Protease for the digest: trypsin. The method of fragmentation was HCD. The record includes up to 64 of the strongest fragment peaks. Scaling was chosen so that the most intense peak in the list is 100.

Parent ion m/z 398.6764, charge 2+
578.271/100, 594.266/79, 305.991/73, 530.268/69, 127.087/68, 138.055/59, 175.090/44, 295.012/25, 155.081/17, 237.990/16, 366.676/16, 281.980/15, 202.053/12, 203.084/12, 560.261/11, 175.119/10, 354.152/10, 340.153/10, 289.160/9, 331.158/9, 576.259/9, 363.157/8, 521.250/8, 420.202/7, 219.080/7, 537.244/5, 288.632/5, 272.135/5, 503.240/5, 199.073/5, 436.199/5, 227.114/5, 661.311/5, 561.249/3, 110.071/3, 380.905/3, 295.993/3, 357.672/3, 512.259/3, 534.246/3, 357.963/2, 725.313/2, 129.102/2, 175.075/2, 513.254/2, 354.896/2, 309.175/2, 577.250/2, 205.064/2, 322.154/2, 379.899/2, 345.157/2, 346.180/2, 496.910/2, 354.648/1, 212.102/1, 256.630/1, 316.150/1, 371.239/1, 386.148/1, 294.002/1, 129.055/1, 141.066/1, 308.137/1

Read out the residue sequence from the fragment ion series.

Neutral precursor mass: 795.338 Da, from m/z 398.6764 at charge 2+.

Starting from water plus a proton (19.018), the y series reads from the C-terminus:
y1 175.119: +156.101 = R
y2 289.160: +114.041 = N
y3 420.202: +131.042 = M
y4 521.250: +101.048 = T
y5 578.271: +57.021 = G
y6 725.313: +147.042 = M(+15.99)
From the last y ion to the intact peptide (MH+): 71.03 = A

Result: AM(ox)GTMNR, 795.337 Da (calculated).

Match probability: 99%
Peak assignments:
155.08,b(2)-CH4SO
175.12,y(1)
212.10,b(3)-CH4SO
219.08,b(2)
272.14,y(2)-NH3
289.16,y(2)
331.16,y(6)-CH4SO 2+
354.15,y(6)-H2O 2+
363.16,y(6) 2+
366.68,precursor-CH4SO 2+
420.20,y(3)
503.24,y(4)-H2O
521.25,y(4)
560.26,y(5)-H2O
561.25,y(5)-NH3
578.27,y(5)
661.31,y(6)-CH4SO
725.31,y(6)